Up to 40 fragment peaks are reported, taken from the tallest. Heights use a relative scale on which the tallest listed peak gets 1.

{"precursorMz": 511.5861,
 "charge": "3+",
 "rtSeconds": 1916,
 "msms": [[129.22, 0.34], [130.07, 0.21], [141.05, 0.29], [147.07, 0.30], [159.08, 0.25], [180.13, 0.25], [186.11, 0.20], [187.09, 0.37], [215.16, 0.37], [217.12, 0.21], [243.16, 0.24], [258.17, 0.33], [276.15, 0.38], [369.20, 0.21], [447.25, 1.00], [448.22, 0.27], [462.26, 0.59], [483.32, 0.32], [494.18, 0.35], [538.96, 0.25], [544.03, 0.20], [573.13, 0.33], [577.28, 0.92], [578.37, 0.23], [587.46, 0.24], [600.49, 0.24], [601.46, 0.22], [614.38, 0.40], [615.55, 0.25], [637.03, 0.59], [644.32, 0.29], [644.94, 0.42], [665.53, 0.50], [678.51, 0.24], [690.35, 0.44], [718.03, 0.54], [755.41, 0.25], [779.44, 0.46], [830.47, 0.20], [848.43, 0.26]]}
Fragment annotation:
- y1, 147.07
- y2, 276.15
- y4, 462.26
- y5, 577.28
- y6, 690.35
- y8, 848.43
- b2, 187.09
- b6, 614.38
- y1-H2O, 129.22
- a2, 159.08
- y5 iso1, 578.37
Candidates, best first: {"ADGKELAGTLDGEEK": 0.99}
Modifications: none; Elemental formula: C63H105N17O27; Calculated monoisotopic mass: 1531.7366 Da; Share of listed intensity explained: 32%; Backbone bonds with an ion: 8 of 14; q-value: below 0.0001; Organism: Mus musculus; Measured neutral mass: 1531.736 Da; Order taken from the database: A1-D2, G3-L6, G8-T9, G12-E13

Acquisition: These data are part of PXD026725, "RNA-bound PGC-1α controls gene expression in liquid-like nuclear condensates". Sample from Mus musculus. The proteins were cleaved with trypsin. Fragment m/z values are accurate only to about 0.5.